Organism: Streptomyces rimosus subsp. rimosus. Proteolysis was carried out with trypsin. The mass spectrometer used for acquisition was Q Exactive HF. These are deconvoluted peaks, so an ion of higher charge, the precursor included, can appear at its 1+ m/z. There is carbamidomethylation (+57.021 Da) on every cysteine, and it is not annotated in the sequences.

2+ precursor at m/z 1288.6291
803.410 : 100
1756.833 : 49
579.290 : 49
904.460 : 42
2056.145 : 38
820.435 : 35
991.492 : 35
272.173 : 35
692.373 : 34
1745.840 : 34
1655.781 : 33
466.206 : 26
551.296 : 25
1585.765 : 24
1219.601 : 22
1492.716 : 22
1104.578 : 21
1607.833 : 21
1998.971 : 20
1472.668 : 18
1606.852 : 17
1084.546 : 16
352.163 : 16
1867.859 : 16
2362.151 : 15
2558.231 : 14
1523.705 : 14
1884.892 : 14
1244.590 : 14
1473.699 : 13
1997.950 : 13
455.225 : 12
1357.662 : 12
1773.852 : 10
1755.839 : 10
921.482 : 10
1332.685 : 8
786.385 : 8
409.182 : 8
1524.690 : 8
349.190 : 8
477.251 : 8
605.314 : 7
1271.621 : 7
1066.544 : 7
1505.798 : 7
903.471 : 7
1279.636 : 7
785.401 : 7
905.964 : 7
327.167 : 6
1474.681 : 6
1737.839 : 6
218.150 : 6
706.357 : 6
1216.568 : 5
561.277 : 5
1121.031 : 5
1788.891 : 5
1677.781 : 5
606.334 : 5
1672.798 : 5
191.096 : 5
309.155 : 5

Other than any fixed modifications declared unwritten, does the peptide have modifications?
Negative.

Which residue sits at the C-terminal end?
The residue is lysine (K).

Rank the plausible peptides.
VDHGGILQTYCIDISTPTQQMAK, 99%

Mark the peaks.
803.410 y7, 1756.833 y15, 579.290 b6, 904.460 y8, 820.435 b8, 991.492 y9, 692.373 b7, 1655.781 y14, 466.206 b5, 551.296 a6, 1585.765 b14, 1219.601 y11, 1492.716 y13, 1104.578 y10, 1084.546 b10, 352.163 b3, 1867.859 y16-NH3, 2362.151 y21, 1884.892 y16, 1244.590 b11, 1997.950 y17, 455.225 int PTQQ, 1357.662 b12, 1773.852 b16, 1755.839 b16-H2O, 921.482 b9, 1332.685 y12, 786.385 y7-NH3, 409.182 b4, 349.190 y3, 477.251 y4, 605.314 y5, 1066.544 b10-H2O, 903.471 b9-H2O, 1279.636 precursor-H2O 2+, 785.401 y7-H2O, 327.167 int PTQ, 218.150 y2, 706.357 y6, 561.277 b6-H2O, 1672.798 b15, 309.155 int PTQ-H2O